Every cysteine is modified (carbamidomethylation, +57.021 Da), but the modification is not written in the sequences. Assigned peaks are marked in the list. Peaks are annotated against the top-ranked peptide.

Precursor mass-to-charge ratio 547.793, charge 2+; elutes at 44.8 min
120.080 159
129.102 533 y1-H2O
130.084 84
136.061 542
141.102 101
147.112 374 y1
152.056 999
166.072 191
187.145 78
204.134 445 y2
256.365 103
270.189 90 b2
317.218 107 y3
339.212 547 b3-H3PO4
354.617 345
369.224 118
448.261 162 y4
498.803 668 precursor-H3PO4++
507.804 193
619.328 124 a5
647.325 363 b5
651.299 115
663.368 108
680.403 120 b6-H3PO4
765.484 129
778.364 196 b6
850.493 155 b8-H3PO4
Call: RLS(ph)PIMLGK
Estimated probability: 0.99
PTMs: phosphorylation on S3 | Elemental formula: C45H84N13O14PS | Calculated monoisotopic mass: 1093.5719 Da | Cleavages seen: 5 of 8 | Protein: Desumoylating isopeptidase 1 (DESI1, Q6ICB0) | Protein's organism: Homo sapiens | Residues whose order the peaks leave open: R1-L2, S3-I5

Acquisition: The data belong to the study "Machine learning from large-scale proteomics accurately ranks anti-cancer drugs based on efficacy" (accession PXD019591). The biological source of the sample is Homo sapiens. Cleaved with trypsin. Recorded on Q Exactive Plus.